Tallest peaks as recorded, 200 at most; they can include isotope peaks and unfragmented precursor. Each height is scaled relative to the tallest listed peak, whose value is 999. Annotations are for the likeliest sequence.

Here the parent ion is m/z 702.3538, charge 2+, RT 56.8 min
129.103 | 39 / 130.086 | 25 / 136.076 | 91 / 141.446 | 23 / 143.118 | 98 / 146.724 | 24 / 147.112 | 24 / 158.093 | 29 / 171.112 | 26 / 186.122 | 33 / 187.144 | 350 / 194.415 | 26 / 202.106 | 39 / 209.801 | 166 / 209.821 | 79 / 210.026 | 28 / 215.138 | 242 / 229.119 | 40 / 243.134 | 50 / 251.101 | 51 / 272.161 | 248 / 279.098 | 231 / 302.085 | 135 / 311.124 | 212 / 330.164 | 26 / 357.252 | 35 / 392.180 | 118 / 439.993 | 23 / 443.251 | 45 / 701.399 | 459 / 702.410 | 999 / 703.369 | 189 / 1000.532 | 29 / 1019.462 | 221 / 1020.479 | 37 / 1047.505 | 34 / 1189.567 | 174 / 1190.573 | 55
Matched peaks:
- y1 +K, 147.11
- y9, 1019.46
- y11 +GI, 1189.57
- b2 +TL, 215.14
- b3 +G, 272.16
- y1-H2O, 129.10
- y1-NH3, 130.09
- a2, 187.14
- internal LG-CO, 143.12
- internal LG, 171.11
- internal ID, 229.12
- internal ISE, 330.16
- y11 13C, 1190.57
Possible peptides:
  TLGISENANIDEK: 90%
Modifications: none | Error: -0.7 ppm | Bonds covered: 4 of 12 | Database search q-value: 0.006 | From protein: protein-serine/threonine phosphatase (BSQ49_07645, A0A3Q8CKI1) | Organism: Liquorilactobacillus hordei | Stretches of unproven order: T1-L2, S5-E12

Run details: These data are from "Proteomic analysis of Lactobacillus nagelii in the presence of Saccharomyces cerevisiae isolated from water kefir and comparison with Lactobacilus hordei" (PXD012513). Sample conditions: organism: Liquorilactobacillus hordei; strain: TMW 1.1822; material: whole culture cells; treatment: none (single culture); time: 10 hour; medium: water kefir medium. The digestion used trypsin. Mass spectrometer: Q Exactive HF. Fragmentation method: HCD.